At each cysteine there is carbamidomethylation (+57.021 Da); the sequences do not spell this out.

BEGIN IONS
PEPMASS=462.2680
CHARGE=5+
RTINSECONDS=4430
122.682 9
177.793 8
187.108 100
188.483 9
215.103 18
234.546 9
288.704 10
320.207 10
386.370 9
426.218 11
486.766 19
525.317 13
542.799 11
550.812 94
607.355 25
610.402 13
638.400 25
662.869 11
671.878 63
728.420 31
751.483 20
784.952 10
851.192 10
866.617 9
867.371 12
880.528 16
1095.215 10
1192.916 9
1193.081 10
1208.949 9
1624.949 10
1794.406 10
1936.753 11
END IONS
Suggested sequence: DVPARVTLLELPNRTEIRSK [90%]
Modifications: none
Elemental formula: C100H175N31O31
Precursor error: -1.5 ppm
Bonds covered: 6 of 19
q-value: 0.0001
Source protein: Eukaryotic translation initiation factor 3 subunit B (LOC113494682, A0A7E5VL21)
Residues: 365-384
Species: Trichoplusia ni
Measured neutral mass: 2306.304 Da
Stretches of unproven order: D1-V2, P3-T7, P12-K20
Fragment annotation:
187.108 a2
215.103 b2
525.317 internal PARVT
550.812 y9²⁺
607.355 y10²⁺
638.400 internal PARVTL
662.869 y11-H2O²⁺
671.878 y11²⁺
728.420 y12²⁺
784.952 y13²⁺

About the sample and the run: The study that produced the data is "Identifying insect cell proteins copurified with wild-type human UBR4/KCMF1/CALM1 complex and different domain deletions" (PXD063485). Taxonomy: Trichoplusia ni. The sample: strain: High Five cells; material: purified recombinant human UBR4/KCMF1/CALM1 complex with copurified insect proteins; extract: HisTrap affinity and size-exclusion purification. The protease here was trypsin. Instrument = Orbitrap Exploris 480; fragmentation = HCD.